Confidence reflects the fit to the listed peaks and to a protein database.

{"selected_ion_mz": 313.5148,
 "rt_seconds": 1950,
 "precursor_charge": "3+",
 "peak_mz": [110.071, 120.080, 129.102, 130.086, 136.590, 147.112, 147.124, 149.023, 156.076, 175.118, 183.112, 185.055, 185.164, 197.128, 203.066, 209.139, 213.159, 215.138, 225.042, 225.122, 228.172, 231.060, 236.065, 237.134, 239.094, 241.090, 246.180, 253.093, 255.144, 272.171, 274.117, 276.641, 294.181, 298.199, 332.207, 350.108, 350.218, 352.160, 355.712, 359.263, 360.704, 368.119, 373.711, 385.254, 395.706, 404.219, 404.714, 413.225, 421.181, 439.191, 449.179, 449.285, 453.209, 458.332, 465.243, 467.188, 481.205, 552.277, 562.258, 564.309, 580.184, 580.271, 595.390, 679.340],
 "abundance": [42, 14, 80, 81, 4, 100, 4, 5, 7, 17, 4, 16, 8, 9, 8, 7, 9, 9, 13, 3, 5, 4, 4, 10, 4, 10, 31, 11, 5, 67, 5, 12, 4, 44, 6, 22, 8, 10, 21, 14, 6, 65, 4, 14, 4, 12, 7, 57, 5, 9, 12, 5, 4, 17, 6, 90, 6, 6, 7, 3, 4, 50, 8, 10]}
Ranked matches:
  IDDHVIVK	confident
Formula: C42H71N11O13
Calculated monoisotopic mass: 937.5233 Da
Precursor mass error: -0.8 ppm
Bond coverage: 7 of 7
Neutral mass: 937.523 Da
Residues whose order the peaks leave open: none
Peak assignments:
* 110.07 = imm. H
* 129.10 = y(1)-18
* 130.09 = y(1)-17
* 147.11 = y(1)
* 185.16 = int(VI-28)
* 203.07 = int(DD-28)
* 209.14 = int(HV-28)
* 213.16 = int(VI)
* 228.17 = y(2)-18
* 231.06 = int(DD)
* 237.13 = int(HV)
* 246.18 = y(2)
* 253.09 = int(DH)
* 298.20 = y(5)^2
* 350.22 = int(HVI)
* 352.16 = int(DHV)
* 355.71 = y(6)^2
* 359.26 = y(3)
* 368.12 = int(DDH)
* 404.22 = y(7)-18^2
* 404.71 = y(7)-17^2
* 413.23 = y(7)^2
* 449.29 = int(HVIV)
* 453.21 = a(4)
* 458.33 = y(4)
* 465.24 = int(DHVI)
* 467.19 = int(DDHV)
* 481.21 = b(4)
* 552.28 = a(5)
* 562.26 = b(5)-18
* 580.27 = b(5)
* 595.39 = y(5)

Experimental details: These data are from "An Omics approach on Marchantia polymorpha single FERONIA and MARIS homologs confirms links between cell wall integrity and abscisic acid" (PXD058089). Organism: Marchantia polymorpha. Experimental condition: run type: fraction series; material: thallus with rhizoids; pooled conditions: Tak-1, Tak-2, Mpfer-1, Mpmri-1; extract: strong cation exchange fractionation; fraction: SCX fraction 7. The protease used was trypsin. The instrument was Q Exactive Plus, and the fragmentation method was HCD.